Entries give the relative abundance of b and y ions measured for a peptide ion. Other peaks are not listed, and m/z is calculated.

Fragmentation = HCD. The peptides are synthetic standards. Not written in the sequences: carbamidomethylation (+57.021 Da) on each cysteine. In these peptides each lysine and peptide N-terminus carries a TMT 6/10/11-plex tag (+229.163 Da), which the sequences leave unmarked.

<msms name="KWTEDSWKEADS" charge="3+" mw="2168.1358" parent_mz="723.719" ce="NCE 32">
<m_z>106.050 221.077 294.218 387.257 437.781 502.302 559.816 587.428 603.332 696.372 778.414 874.555 875.001 939.522 964.494 1051.526 1118.625 1166.553 1205.657 1295.595 1396.643</m_z>
<h>14 41 151 96 137 192 999 123 151 82 137 27 27 27 96 233 55 41 27 27 27</h>
<ann>"y1" "y2" "b1²⁺" "b2²⁺" "b3²⁺" "b4²⁺" "b5²⁺" "b1" "b6²⁺" "b7²⁺" "y5" "b3" "b8²⁺" "b9²⁺" "y6" "y7" "b5" "y8" "b6" "y9" "y10"</ann>
</msms>

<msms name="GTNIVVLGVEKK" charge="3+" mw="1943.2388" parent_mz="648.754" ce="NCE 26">
<m_z>287.192 367.270 376.276 388.239 431.792 481.326 502.282 509.837 566.379 615.366 615.913 665.447 714.435 721.989 733.534 779.011 784.992 813.503 829.534 862.576 926.587 961.645 983.609 1018.666 1082.677 1131.750 1211.720 1230.819</m_z>
<h>83 999 444 139 333 305 194 805 666 500 361 444 555 194 166 250 555 500 139 333 250 111 139 527 83 166 222 55</h>
<ann>"b1" "y2²⁺" "y1" "b2" "y3²⁺" "y4²⁺" "b3" "y5²⁺" "y6²⁺" "b4" "y7²⁺" "y8²⁺" "b5" "y9²⁺" "y2" "y10²⁺" "b11²⁺" "b6" "y11²⁺" "y3" "b7" "y4" "b8" "y5" "b9" "y6" "b10" "y7"</ann>
</msms>

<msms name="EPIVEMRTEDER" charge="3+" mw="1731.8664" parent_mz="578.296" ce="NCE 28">
<m_z>175.119 304.162 359.213 468.714 542.805 569.350 649.279 657.850 668.418 687.838 715.363 779.885 797.461</m_z>
<h>80 789 60 240 20 50 20 30 30 40 999 60 90</h>
<ann>"y1" "y2" "b1" "y7²⁺" "b7²⁺" "b3" "y5" "b9²⁺" "b4" "y11²⁺" "b10²⁺" "b11²⁺" "b5"</ann>
</msms>

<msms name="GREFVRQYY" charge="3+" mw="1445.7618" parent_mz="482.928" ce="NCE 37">
<m_z>182.081 222.150 286.671 287.192 345.145 360.206 409.740 443.293 487.790 551.820 572.335 580.796 629.304 719.404 728.373 818.472 875.441 1004.484</m_z>
<h>626 339 186 51 135 237 356 51 999 34 34 34 271 34 254 119 288 186</h>
<ann>"y1" "b2²⁺" "b3²⁺" "b1" "y2" "b4²⁺" "b5²⁺" "b2" "b6²⁺" "b7²⁺" "b3" "y8²⁺" "y4" "b4" "y5" "b5" "y6" "y7"</ann>
</msms>

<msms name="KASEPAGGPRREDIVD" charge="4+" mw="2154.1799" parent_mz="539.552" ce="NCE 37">
<m_z>134.045 233.113 294.218 329.736 373.252 437.774 470.614 486.300 521.818 522.647 550.329 565.662 578.840 604.004 627.366 641.331 641.699 749.368 784.887</m_z>
<h>130 152 152 65 109 999 22 87 152 43 87 22 65 195 22 413 43 43 87</h>
<ann>"y1" "y2" "b1²⁺" "b2²⁺" "b3²⁺" "b4²⁺" "b10³⁺" "b5²⁺" "b6²⁺" "b11³⁺" "b7²⁺" "b12³⁺" "b8²⁺" "b13³⁺" "b9²⁺" "y12²⁺" "b14³⁺" "y14²⁺" "y15²⁺"</ann>
</msms>

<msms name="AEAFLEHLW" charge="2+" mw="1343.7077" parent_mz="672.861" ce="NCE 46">
<m_z>205.097 301.207 318.181 430.250 501.287 514.274 648.355 761.440 890.482</m_z>
<h>50 90 10 340 669 10 999 380 230</h>
<ann>"y1" "b1" "y2" "b2" "b3" "b7²⁺" "b4" "b5" "b6"</ann>
</msms>

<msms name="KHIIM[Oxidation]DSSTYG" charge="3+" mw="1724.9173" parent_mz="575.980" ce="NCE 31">
<m_z>239.103 340.150 362.747 419.289 475.831 549.349 587.428 606.862 650.378 693.894 744.418 950.655</m_z>
<h>938 61 122 204 428 204 41 652 918 652 999 20</h>
<ann>"y2" "y3" "b2²⁺" "b3²⁺" "b4²⁺" "b5²⁺" "b1" "b6²⁺" "b7²⁺" "b8²⁺" "b9²⁺" "b4"</ann>
</msms>

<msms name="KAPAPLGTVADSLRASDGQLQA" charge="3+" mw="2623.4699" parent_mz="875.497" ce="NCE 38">
<m_z>218.114 294.218 329.736 378.263 413.781 462.308 518.850 547.360 587.428 597.884 647.418 658.465 682.937 740.450 755.518 783.966 826.555 918.559 1055.107 1058.559 1083.618 1093.713 1145.591 1147.647 1204.189 1260.618 1331.655 1430.723 1479.894 1588.792</m_z>
<h>140 150 440 180 999 240 460 599 490 649 210 360 150 280 70 110 330 50 270 40 130 50 200 370 70 100 170 70 60 60</h>
<ann>"y2" "b1²⁺" "b2²⁺" "b3²⁺" "b4²⁺" "b5²⁺" "b6²⁺" "b7²⁺" "b1" "b8²⁺" "b9²⁺" "b2" "b10²⁺" "b11²⁺" "b3" "b12²⁺" "b4" "b14²⁺" "b17²⁺" "y10" "b18²⁺" "b7" "y11" "b19²⁺" "b20²⁺" "y12" "y13" "y14" "b11" "y16"</ann>
</msms>

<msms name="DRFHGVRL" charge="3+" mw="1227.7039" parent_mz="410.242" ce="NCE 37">
<m_z>132.102 251.153 288.203 291.180 324.687 345.197 364.714 387.271 393.216 421.727 442.764 444.293 471.261 581.352 728.420</m_z>
<h>89 388 30 134 30 999 15 30 89 268 75 447 134 119 45</h>
<ann>"y1" "b2²⁺" "y2" "y5²⁺" "b3²⁺" "b1" "y6²⁺" "y3" "b4²⁺" "b5²⁺" "y7²⁺" "y4" "b6²⁺" "y5" "y6"</ann>
</msms>

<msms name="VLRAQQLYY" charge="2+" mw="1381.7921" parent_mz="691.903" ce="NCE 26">
<m_z>182.081 329.239 335.234 345.145 399.263 442.323 463.293 519.835 598.424 601.366 797.519 925.578 941.484 1038.662 1054.568 1201.725</m_z>
<h>40 60 30 160 50 20 100 410 20 999 40 80 30 180 110 40</h>
<ann>"y1" "b1" "b4²⁺" "y2" "b5²⁺" "b2" "b6²⁺" "b7²⁺" "b3" "b8²⁺" "b5" "b6" "y7" "b7" "y8" "b8"</ann>
</msms>

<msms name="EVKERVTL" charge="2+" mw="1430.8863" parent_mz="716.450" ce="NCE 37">
<m_z>233.150 359.213 458.281 472.794 487.813 488.319 537.348 550.845 600.379 617.362 650.903 815.539 944.582 974.620 1073.688</m_z>
<h>50 509 180 140 40 559 450 999 210 130 460 100 240 170 330</h>
<ann>"y2" "b1" "b2" "b4²⁺" "y6²⁺" "y4" "y7²⁺" "b5²⁺" "b6²⁺" "y5" "b7²⁺" "b3" "b4" "y6" "y7"</ann>
</msms>